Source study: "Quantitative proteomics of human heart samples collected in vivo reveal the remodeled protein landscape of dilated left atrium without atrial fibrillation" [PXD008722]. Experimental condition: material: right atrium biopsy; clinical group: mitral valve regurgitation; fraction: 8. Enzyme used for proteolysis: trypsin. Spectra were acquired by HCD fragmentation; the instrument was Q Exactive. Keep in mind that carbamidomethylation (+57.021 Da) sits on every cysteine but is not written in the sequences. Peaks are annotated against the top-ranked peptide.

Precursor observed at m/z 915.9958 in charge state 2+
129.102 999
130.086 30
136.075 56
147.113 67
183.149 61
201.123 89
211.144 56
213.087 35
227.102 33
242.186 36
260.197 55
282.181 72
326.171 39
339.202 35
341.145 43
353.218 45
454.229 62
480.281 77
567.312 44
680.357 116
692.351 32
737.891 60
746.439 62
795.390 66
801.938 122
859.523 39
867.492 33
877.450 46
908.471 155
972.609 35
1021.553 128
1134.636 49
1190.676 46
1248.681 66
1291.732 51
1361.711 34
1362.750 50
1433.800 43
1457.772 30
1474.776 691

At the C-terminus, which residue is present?
K (lysine).

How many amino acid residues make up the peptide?
Its length is 16 residues.

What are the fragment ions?
  129.10 y1-H2O
  1474.78 y13
  908.47 y8
  1021.55 y9
  801.94 y14++
  680.36 y6
  201.12 a2
  480.28 y4
  147.11 y1
  795.39 y7
  1248.68 y11
  454.23 internal PENL
  737.89 y13++
  136.08 imm. Y
  260.20 y2
  1134.64 y10
  567.31 b10-H2O++
  341.15 internal PEN
  242.19 y2-H2O
  339.20 b3-H2O
  227.10 internal PE
  130.09 y1-NH3

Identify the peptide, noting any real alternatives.
DLKPENLILDAEGYLK
Assignment confidence: 0.99
Next best: -

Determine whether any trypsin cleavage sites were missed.
No missed cleavages.

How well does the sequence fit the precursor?
The error is -0.2 ppm relative to the theoretical m/z of 915.9960.

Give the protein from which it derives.
cGMP-dependent protein kinase 2 (PRKG2, Q13237), residues 576 to 591.

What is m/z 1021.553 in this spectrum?
Ion: y9. m/z: 1021.553. Corresponds to the last 9 residues (ILDAEGYLK), charge 1+.